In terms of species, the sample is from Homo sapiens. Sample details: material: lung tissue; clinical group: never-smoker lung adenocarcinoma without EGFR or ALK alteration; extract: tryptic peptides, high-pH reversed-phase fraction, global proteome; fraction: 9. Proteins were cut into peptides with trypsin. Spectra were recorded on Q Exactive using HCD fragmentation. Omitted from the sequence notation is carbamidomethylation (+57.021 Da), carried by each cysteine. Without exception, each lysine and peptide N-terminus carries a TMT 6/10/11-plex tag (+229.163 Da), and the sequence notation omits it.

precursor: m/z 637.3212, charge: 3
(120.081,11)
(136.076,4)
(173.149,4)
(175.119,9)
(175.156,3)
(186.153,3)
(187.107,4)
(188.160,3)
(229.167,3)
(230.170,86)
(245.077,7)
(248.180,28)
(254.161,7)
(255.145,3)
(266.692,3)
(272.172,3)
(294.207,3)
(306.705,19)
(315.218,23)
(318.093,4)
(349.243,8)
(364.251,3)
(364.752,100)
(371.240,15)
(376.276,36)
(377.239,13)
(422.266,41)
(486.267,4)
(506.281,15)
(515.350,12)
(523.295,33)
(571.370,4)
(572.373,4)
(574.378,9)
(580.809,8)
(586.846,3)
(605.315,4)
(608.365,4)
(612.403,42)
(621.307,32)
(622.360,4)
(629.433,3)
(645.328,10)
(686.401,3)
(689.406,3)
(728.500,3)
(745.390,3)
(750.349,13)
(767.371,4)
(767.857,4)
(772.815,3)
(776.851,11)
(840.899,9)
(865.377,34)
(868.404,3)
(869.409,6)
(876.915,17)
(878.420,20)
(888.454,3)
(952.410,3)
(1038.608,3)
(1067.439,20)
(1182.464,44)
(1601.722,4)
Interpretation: FEDEDSDDVPRK (99%)
Mods: only the fixed ones
Monoisotopic mass: 1908.9471 Da
Error: -2.8 ppm
Cleavages seen: 11 of 11
Observed mass: 1908.942 Da
Matched peaks:
120.081  imm(F)
230.170  whole tag
245.077  int ED
254.161  int PR
266.692  y2++
306.705  y3-NH3++
315.218  y3++
318.093  int DSD
349.243  a1+
364.752  y4++
376.276  y1+
377.239  b1+
422.266  y5++
506.281  b2+
515.350  y2-NH3+
523.295  y7++
580.809  y8++
612.403  y3-NH3+
621.307  b3+
629.433  y3+
645.328  y9++
728.500  y4+
750.349  b4+
767.371  y11++
865.377  b5+
952.410  b6+
1067.439  b7+
1182.464  b8+